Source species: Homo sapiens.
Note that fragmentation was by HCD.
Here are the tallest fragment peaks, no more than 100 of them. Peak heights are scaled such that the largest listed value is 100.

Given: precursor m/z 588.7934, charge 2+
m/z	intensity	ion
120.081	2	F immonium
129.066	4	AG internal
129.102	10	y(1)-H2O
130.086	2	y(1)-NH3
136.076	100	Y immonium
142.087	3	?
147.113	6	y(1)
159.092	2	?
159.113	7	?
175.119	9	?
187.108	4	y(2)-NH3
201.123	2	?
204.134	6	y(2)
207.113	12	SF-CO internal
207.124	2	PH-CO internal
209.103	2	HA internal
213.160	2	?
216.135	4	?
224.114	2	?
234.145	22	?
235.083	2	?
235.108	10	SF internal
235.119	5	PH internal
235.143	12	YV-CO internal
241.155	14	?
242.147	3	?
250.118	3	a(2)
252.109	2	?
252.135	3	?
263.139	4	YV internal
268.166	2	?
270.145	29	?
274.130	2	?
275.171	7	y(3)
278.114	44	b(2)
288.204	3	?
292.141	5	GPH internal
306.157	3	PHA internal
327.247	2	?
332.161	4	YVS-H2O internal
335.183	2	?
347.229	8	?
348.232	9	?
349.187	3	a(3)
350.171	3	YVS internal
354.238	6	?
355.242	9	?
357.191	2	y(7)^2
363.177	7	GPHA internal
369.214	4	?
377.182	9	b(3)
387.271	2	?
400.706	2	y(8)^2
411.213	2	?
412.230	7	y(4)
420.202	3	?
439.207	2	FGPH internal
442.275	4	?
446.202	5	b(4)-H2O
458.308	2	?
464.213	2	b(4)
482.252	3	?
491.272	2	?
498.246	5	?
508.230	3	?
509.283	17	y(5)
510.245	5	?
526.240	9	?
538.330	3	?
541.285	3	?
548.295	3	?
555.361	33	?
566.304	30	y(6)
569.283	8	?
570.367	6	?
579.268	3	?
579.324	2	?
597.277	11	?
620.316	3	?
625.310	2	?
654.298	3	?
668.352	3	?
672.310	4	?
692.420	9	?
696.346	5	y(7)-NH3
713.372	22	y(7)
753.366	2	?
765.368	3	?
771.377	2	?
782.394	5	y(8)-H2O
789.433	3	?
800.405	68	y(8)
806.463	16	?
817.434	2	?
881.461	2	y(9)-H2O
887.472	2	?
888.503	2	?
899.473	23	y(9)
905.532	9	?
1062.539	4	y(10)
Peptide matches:
  [+43.0058]-AYVSFGPHAGK (confidence 0.99)
Mods: carbamylation on the N-terminus | Elemental formula: C54H77N15O15 | Source protein: Large ribosomal subunit protein eL14 (RPL14, P50914) | Position in protein: 13-23 | Precursor neutral mass: 1175.572 Da